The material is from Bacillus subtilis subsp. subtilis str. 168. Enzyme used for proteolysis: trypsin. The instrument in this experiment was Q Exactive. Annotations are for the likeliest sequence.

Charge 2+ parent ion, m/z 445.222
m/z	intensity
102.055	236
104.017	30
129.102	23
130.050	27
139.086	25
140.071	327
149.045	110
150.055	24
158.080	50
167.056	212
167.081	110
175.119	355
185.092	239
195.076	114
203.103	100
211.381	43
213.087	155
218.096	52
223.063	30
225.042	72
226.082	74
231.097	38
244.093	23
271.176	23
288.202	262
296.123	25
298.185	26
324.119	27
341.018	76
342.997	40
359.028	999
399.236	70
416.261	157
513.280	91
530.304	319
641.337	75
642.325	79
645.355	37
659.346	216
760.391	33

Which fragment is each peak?
y1 +R: 175.119
y2 +L: 288.202
y3 +Q: 416.261
y4 +N: 530.304
y5 +E: 659.346
y6 +T: 760.391
b2 +ET: 231.097
y2-NH3: 271.176
y3-NH3: 399.236
y4-NH3: 513.280
y5-H2O: 641.337
y5-NH3: 642.325
b2-H2O: 213.087
a1: 102.055
a2: 203.103
EN-H2O internal: 226.082
EN internal: 244.093

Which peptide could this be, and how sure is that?
ETENQLR (99%)